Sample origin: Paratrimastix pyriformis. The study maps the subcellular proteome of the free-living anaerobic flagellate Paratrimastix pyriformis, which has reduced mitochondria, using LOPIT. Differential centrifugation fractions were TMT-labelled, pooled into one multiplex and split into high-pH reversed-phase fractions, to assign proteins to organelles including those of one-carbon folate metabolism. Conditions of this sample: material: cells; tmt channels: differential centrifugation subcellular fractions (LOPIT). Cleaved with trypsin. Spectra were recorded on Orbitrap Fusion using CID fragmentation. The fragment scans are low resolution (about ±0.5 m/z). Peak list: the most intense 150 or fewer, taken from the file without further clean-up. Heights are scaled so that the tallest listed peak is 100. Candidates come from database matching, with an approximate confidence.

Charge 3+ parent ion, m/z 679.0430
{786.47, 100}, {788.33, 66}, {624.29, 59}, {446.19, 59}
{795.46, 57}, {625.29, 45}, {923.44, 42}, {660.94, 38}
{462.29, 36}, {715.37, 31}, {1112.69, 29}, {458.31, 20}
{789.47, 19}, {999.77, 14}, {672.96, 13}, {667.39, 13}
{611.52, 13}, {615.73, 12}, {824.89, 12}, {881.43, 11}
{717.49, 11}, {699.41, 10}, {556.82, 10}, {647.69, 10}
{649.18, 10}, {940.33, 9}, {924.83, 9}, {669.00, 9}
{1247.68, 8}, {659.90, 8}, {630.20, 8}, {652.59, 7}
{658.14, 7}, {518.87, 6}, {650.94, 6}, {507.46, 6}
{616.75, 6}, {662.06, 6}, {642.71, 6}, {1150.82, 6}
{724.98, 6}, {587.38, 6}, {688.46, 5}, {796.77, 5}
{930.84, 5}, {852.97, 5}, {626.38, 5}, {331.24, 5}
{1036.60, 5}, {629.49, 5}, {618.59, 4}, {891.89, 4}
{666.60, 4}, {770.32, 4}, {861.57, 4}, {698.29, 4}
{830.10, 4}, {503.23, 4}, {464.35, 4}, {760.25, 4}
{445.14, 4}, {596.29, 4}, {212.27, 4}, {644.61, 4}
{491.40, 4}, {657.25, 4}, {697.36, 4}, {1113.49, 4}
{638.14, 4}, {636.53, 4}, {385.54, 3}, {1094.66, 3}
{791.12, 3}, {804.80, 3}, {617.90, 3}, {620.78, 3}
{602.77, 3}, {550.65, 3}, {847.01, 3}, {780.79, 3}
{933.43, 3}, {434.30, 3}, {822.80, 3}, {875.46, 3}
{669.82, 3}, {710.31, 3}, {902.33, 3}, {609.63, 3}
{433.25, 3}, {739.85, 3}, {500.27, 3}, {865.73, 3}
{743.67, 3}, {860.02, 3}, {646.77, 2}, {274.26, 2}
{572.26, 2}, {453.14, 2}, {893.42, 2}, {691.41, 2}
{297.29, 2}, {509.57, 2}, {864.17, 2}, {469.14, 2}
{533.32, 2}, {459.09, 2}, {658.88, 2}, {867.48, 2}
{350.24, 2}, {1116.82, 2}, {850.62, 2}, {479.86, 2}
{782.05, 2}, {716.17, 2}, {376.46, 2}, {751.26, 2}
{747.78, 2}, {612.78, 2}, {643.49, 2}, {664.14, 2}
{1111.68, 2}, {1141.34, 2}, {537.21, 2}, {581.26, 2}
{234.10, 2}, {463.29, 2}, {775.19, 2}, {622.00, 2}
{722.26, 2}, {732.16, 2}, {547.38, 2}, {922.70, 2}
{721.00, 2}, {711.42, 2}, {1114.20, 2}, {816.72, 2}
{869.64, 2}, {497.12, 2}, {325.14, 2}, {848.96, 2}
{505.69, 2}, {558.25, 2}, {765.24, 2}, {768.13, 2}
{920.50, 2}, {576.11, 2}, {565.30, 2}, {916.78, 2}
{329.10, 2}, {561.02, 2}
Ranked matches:
* (tmt)-TN(deam)GLTAPNIHAQEALVR	secure, 99%
PTMs: a TMT 6/10/11-plex tag on the N-terminus and deamidation on N2; Calculated monoisotopic mass: 2034.1061 Da; Intensity explained: 56%; Bond coverage: 13 of 16; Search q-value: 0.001; Species: Paratrimastix pyriformis; Observed mass: 2034.107 Da
Interpreted peaks:
786.47: y7
788.33: b6
624.29: y11^2+
446.19: b2
795.46: y15^2+
923.44: y8
660.94: b11^2+
462.29: y8^2+
715.37: y6
1112.69: b9
458.31: y4
999.77: b8
672.96: prec-H2O^3+
824.89: b14^2+
881.43: b15^2+
717.49: b5
699.41: b5-H2O
556.82: b9^2+
1247.68: y11
587.38: y5
331.24: b1
1036.60: y9
503.23: b3
1113.49: b9 isotope
274.26: y2